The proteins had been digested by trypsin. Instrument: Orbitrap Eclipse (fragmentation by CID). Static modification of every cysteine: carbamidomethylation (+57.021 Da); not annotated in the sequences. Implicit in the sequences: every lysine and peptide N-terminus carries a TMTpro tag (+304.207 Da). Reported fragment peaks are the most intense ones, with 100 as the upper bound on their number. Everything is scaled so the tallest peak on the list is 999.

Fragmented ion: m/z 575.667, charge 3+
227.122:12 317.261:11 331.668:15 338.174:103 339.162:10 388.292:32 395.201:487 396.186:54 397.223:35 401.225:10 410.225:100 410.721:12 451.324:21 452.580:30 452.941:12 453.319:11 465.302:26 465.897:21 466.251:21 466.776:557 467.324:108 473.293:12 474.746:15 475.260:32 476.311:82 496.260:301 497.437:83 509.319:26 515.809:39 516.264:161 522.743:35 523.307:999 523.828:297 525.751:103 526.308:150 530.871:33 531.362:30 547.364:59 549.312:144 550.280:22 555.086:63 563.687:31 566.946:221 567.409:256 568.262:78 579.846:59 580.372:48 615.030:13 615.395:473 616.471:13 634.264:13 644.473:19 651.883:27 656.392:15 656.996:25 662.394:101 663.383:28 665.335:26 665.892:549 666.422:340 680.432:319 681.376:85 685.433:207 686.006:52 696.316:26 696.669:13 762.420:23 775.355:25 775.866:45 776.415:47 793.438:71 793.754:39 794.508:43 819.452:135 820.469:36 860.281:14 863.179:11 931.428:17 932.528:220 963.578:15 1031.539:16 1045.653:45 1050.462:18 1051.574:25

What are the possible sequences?
LDTQGLILATGYR, high

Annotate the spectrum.
338.174 (y2); 395.201 (y3); 397.223 (y7(2+)); 473.293 (y9-H2O(2+)); 496.260 (y4); 550.280 (y5-NH3); 762.420 (b4); 776.415 (y7-NH3); 793.438 (y7); 819.452 (b5); 820.469 (b5+i); 932.528 (b6); 963.578 (y9); 1045.653 (b7)

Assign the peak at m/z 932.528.
The ion b6 accounts for m/z 932.528: the first 6 residues (LDTQGL), charge 1+.

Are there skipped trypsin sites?
There are none.

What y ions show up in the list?
y2, y3, y4, y7 and y9.

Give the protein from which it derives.
L-lysine N6-monooxygenase MbtG (KY5_2922, A0A291Q817), residues 326 to 338.